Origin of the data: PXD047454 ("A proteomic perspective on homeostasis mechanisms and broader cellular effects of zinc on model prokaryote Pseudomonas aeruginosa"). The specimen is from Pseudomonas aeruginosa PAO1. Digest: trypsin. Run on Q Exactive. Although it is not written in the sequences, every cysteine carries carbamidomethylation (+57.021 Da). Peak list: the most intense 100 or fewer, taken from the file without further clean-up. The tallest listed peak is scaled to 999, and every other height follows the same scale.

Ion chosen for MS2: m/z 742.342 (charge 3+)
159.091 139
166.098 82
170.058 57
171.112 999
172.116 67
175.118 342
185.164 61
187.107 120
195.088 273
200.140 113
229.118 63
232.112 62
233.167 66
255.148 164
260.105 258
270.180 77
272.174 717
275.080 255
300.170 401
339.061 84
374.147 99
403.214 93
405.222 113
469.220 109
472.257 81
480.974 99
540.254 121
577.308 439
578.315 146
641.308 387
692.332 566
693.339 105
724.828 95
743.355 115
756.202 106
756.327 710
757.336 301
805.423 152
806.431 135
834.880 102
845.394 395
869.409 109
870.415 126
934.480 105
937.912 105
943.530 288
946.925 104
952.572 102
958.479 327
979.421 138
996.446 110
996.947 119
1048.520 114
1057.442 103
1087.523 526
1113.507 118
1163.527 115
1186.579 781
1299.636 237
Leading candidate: AVVCNIGHFDNEIDTAFM[+15.9949]R (99%)
Chemical formula: C95H145N27O31S2
Matched intensity: 40%
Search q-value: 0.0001
Source protein: Adenosylhomocysteinase (ahcY, Q9I685)
Location: 316-334
What each peak is: b(2) (171.112) | b(2) isotope (172.116) | y(1) (175.118) | b(3) (270.180) | internal VCN (374.147) | y(3)-CH4SO (405.222) | y(3) (469.220) | y(4) (540.254) | y(5)-CH4SO (577.308) | y(5)-CH4SO isotope (578.315) | y(5) (641.308) | y(6)-CH4SO (692.332) | y(6)-CH4SO isotope (693.339) | y(6) (756.327) | y(6) isotope (757.336) | b(15)-NH3^2 (834.880) | y(7) (869.409) | b(10) (1113.507) | y(10)-CH4SO (1163.527)